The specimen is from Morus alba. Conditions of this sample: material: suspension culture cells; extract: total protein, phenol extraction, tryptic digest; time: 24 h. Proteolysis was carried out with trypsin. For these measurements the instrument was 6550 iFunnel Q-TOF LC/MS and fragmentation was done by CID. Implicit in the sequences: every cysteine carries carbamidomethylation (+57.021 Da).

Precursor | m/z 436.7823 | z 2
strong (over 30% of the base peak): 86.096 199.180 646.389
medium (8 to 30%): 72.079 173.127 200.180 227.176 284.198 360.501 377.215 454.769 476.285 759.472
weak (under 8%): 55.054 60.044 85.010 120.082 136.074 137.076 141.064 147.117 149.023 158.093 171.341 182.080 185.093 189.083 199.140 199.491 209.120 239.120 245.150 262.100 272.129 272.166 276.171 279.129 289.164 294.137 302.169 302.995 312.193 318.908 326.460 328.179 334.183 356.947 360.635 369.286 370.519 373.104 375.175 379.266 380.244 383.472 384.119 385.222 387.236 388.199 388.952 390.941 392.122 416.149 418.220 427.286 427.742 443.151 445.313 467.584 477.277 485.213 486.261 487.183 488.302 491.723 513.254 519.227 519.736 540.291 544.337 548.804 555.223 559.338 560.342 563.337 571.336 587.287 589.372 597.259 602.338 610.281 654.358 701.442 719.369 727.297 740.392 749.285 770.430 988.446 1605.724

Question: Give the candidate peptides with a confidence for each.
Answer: LIGLVTTR
Est. probability: 99%

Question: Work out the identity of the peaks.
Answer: 276.171 (y2), 377.215 (y3), 476.285 (y4), 589.372 (y5), 646.389 (y6), 759.472 (y7), 380.244 (y7 2+), 227.176 (b2), 284.198 (b3), 158.093 (y1-NH3), 379.266 (b4-H2O), 199.180 (a2), 302.169 (int(VTT)), 72.079 (V immonium), 86.096 (L/I immonium)

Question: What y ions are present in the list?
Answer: y2, y3, y4, y5, y6 and y7.